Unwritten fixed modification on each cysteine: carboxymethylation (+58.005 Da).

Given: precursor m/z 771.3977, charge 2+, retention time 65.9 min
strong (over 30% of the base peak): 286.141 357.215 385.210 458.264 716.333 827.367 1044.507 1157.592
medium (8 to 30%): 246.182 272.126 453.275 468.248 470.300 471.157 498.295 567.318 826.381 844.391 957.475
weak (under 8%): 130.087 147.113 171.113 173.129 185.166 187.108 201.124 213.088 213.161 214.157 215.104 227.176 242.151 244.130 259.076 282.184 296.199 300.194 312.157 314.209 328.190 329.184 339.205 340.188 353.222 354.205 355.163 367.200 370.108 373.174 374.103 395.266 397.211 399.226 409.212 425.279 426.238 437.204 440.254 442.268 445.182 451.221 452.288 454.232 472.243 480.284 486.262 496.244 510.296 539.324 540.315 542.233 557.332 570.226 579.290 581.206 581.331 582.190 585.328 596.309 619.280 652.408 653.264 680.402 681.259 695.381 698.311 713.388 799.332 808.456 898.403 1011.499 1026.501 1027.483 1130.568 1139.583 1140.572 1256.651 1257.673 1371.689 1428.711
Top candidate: LGDVISIQPCPDVK
Estimated confidence: 0.99
Mods: only the fixed ones
Formula: C67H112N16O23S
Calculated monoisotopic mass: 1540.7807 Da
Precursor error: +0.1 ppm
Cleavages seen: 12 of 13
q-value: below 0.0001
Protein match: Transitional endoplasmic reticulum ATPase (Vcp, Q01853)
Protein positions: 96-109
Protein's organism: Mus musculus
Neutral mass: 1540.781 Da
Annotation:
716.333: y6
1044.507: y9
286.141: b3
357.215: a4
1157.592: y10
827.367: y7-NH3
385.210: b4
458.264: y4
957.475: y8
826.381: y7-H2O
470.300: a5
246.182: y2
567.318: b6-H2O
498.295: b5
272.126: internal GDV
471.157: internal PCPD
844.391: y7
570.226: internal PCPDV
187.108: internal DV-CO
585.328: b6
619.280: y5
213.161: internal VI
1027.483: y9-NH3
147.113: y1
259.076: internal PC
201.124: internal IS
680.402: b7-H2O
312.157: internal PDV
296.199: internal ISI-H2O
185.166: internal VI-CO
171.113: b2
329.184: internal SIQ
1256.651: y11
440.254: y4-H2O
442.268: internal ISIQ
173.129: internal IS-CO
339.205: internal IQP
1026.501: y9-H2O
242.151: internal IQ
214.157: internal IQ-CO
213.088: internal PD
215.104: internal DV
374.103: internal CPD
282.184: internal VIS-H2O
426.238: internal SIQP
130.087: y1-NH3
314.209: internal ISI
480.284: b5-H2O
328.190: internal DVI
1140.572: y10-NH3
557.332: a6
367.200: b4-H2O
300.194: internal VIS
1139.583: y10-H2O
1428.711: y13
808.456: b8-H2O
1371.689: y12

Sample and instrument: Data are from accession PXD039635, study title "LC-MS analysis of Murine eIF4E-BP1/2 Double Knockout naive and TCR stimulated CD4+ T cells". Species sampled: Mus musculus. The sample: material: CD4+ T cells. Peptides were generated by digestion with trypsin. The measurements were made on Orbitrap Fusion.